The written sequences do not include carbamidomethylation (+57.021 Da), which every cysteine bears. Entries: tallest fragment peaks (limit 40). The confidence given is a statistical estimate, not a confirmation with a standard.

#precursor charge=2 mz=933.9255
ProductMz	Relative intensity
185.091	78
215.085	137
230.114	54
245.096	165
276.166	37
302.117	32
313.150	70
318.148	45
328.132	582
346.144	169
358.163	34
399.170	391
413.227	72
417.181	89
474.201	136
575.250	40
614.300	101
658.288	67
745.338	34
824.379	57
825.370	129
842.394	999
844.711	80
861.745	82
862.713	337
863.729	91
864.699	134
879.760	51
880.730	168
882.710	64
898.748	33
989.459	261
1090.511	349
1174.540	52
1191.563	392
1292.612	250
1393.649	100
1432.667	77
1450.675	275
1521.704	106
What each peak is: 230.114 internal-TAG | 245.096 b2 | 276.166 y2 | 318.148 a3 | 328.132 b3-H2O | 346.144 b3 | 399.170 b4-H2O | 413.227 y3 | 417.181 b4 | 474.201 b5 | 575.250 b6 | 614.300 y5 | 658.288 b7-H2O | 745.338 y6 | 824.379 y7-H2O | 825.370 y7-NH3 | 842.394 y7 | 989.459 y8 | 1090.511 y9 | 1174.540 y10-NH3 | 1191.563 y10 | 1292.612 y11 | 1393.649 y12 | 1432.667 y13-H2O | 1450.675 y13 | 1521.704 y14
Ranked matches:
  [+42.0106]-AMTAGTTTTFPMSNHTR (prob. 0.99)
Elemental formula: C77H123N23O27S2; Mass error: -1.9 ppm; Share of listed intensity explained: 78%; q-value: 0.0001; Protein's organism: Homo sapiens; Precursor neutral mass: 1865.836 Da; Order not shown by the fragments: A1-M2, S13-N14, T16-R17

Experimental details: Sample from Homo sapiens. The sample: strain: SupT1; material: Flag immunoprecipitate from cell lysate. Proteins were digested with trypsin. Mass spectrometer used: Q Exactive. Multiply charged fragments may be listed at their singly charged m/z, since the data were charge-deconvoluted.